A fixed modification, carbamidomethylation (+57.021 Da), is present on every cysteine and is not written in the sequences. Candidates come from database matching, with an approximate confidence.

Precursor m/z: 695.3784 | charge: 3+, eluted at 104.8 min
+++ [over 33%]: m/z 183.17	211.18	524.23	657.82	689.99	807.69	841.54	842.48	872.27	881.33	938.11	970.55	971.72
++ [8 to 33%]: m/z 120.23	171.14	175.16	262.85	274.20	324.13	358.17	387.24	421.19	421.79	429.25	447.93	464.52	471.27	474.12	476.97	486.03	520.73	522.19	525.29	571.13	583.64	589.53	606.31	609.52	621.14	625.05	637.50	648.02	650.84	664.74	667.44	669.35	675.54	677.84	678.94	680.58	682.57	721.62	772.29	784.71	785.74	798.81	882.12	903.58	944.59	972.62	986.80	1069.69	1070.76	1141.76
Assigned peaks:
mz,ion
175.16,y1
274.20,y2
387.24,y3
524.23,y4
637.50,y5
841.54,y7
970.55,y8
486.03,y8(2+)
1069.69,y9
571.13,y10(2+)
721.62,y13(2+)
807.69,y15(2+)
881.33,y16(2+)
657.82,y18(3+)
211.18,b2
324.13,b3
471.27,b4
944.59,b9
650.84,b13(2+)
183.17,a2
120.23,imm(F)
525.29,y4 iso1
971.72,y8 iso1
Match: IPLFATDADAVEGFLHLVR
How sure: 0.99
Other possibilities: n/a
Mods: none; Elemental formula: C97H150N24O27; Mass error: +1.5 ppm; Explained intensity: 51%; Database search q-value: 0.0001; Order not shown by the fragments: A5-T6, D7-D9

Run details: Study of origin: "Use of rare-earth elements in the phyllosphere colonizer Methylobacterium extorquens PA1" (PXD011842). Sample organism: Methylorubrum extorquens PA1. The sample: strain: PA1; material: bacterial cells; setting: in planta (Arabidopsis thaliana phyllosphere). The protease here was trypsin. MS/MS on Orbitrap Fusion, fragmentation by HCD. Fragment masses are of low resolution, good to about 0.5 m/z.